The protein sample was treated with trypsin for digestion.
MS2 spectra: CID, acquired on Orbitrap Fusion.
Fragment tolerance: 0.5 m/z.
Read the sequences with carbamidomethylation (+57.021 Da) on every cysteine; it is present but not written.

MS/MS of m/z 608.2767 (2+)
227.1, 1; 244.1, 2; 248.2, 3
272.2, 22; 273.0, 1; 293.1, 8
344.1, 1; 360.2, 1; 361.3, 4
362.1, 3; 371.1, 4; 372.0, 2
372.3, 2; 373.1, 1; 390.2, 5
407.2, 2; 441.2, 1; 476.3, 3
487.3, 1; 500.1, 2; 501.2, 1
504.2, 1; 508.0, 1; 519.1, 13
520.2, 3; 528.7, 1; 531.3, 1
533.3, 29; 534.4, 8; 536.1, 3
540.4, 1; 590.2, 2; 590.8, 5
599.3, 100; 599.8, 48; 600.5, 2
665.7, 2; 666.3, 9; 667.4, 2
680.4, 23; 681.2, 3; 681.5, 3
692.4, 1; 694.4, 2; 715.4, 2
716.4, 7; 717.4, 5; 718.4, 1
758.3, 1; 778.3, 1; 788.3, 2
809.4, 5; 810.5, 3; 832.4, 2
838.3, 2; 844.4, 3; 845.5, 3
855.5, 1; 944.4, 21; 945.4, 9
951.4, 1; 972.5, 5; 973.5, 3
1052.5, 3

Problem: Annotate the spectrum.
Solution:
| m/z | ion |
|---|---|
| 248.2 | y2 +TK |
| 361.3 | y3 +L |
| 476.3 | y4 +D |
| 533.3 | y5 +G |
| 680.4 | y6 +F |
| 809.4 | y7 +E |
| 972.5 | y8 +Y |
| 244.1 | b2 +QD |
| 407.2 | b3 +Y |
| 536.1 | b4 +E |
| 390.2 | b3-NH3 |
| 519.1 | b4-NH3 |
| 666.3 | b5-NH3 |
| 1052.5 | b9-NH3 |
| 599.3 | precursor-H2O++ |
| 520.2 | b4-NH3 iso1 |
| 534.4 | y5 iso1 |
| 667.4 | b5-NH3 iso1 |
| 810.5 | y7 iso1 |
| 973.5 | y8 iso1 |

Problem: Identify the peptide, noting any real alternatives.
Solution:
  QDYEFGDLTK (near certain, 99%)

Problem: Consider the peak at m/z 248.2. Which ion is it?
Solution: m/z 248.2 is assigned as y2, that is, the last 2 residues (TK), charge 1+.